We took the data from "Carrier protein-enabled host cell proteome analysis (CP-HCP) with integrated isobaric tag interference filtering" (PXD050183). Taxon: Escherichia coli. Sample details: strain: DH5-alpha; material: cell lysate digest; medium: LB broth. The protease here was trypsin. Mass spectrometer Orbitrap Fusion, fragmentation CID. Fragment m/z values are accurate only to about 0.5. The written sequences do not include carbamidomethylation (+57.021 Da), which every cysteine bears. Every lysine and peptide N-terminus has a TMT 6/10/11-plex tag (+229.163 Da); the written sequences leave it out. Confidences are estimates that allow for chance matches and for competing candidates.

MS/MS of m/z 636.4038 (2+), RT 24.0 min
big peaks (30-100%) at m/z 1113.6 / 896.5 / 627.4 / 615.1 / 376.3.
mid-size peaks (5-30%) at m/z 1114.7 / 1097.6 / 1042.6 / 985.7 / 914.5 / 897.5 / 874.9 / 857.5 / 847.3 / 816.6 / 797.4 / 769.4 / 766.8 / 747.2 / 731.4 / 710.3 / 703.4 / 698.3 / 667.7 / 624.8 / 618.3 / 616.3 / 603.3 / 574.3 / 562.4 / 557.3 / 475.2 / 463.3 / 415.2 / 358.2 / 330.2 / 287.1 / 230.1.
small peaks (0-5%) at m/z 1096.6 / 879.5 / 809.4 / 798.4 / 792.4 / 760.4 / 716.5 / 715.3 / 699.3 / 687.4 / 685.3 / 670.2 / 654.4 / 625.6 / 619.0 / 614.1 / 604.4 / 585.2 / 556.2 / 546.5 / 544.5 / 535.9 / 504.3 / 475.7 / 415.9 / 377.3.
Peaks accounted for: b1+ = 287.1 | a2+ = 330.2 | b2+ = 358.2 | y1+ = 376.3 | y1+ M+1 = 377.3 | b3+ = 415.2 | y2+ = 475.2 | y3-NH3+ = 557.3 | y3+ = 574.3 | p-H2O++ = 627.4 | b5+ = 698.3 | b5+ M+1 = 699.3 | y4+ = 760.4 | a6+ = 769.4 | b6+ = 797.4 | b6+ M+1 = 798.4 | y5+ = 857.5 | b7+ = 896.5 | y6+ = 914.5
Possible sequences:
1. GAGPWVVK | firm, 99%
Modifications: only the fixed ones; Calculated mass: 1270.7803 Da; Intensity explained: 43%; Cleavages seen: 7 of 7; Protein: Succinate--CoA ligase [ADP-forming] subunit beta (sucC, P0A838); Location: 39-46; Peptide ends: one end was not made by the enzyme